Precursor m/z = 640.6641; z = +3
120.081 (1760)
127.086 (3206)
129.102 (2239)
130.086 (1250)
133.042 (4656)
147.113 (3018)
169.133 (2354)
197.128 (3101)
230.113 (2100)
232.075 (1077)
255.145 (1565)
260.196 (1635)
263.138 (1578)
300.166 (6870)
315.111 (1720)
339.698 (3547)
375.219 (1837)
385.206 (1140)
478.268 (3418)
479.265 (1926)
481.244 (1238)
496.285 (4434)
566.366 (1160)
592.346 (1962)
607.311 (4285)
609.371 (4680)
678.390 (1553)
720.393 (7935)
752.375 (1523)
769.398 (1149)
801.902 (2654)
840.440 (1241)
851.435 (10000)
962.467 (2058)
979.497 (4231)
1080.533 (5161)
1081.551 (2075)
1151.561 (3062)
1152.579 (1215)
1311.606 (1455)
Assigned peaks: y1-18 129.10, y1-17 130.09, immonium C(cam) 133.04, y1 147.11, internal PV-28 169.13, internal PV 197.13, internal TQ 230.11, internal C[+57.0215]A 232.08, y2 260.20, b3 300.17, b7^2 385.21, y4 478.27, y8-18^2 481.24, b5 496.29, b6-17 592.35, y5 607.31, b6 609.37, y6 720.39, b7-17 752.38, b7 769.40, y14-18^2 801.90, b8 840.44, y7 851.44, y8-17 962.47, y8 979.50, y9 1080.53, y11 1311.61
Possible identities:
  AGK[+43.0058]PVIC[+57.0215]ATQMLESMIK | weak, 60%
  [+43.0058]-AGKPVIC[+57.0215]ATQMLESMIK | very weak, 25%
Protein's organism: Homo sapiens

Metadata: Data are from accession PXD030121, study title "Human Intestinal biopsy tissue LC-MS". Organism of origin: Homo sapiens. Experimental condition: material: colon biopsy tissue; clinical group: severe ulcerative colitis; treatment: none (no infliximab history). Enzyme used for proteolysis: trypsin. MS2 spectra: HCD, acquired on Orbitrap Exploris 480.